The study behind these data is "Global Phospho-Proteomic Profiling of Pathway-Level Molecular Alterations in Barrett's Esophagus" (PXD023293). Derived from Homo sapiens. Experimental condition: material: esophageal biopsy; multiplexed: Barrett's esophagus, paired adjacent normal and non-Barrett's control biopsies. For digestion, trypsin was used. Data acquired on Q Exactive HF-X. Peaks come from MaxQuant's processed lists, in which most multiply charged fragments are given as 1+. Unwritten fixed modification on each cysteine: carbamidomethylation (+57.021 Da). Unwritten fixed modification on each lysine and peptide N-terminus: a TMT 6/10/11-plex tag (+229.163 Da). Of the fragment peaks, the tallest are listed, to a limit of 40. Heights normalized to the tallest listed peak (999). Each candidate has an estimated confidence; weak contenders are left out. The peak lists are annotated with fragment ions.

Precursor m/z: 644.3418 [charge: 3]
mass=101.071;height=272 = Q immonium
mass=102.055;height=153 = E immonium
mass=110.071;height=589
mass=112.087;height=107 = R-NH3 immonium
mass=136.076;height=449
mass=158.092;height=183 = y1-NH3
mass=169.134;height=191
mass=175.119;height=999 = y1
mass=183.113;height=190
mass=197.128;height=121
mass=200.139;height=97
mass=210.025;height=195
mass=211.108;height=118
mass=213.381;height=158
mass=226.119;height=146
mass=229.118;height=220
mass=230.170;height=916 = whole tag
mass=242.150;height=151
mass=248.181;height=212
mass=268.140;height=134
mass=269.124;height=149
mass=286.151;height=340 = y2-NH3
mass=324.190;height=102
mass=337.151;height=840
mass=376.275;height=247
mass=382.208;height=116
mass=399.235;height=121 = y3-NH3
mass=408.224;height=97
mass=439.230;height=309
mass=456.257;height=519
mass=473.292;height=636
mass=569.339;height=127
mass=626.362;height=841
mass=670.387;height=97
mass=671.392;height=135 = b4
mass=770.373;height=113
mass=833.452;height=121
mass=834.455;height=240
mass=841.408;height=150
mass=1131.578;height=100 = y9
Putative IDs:
* VDAREEESIQEIQR 60%
* other 40%
Neutral mass: 1930.004 Da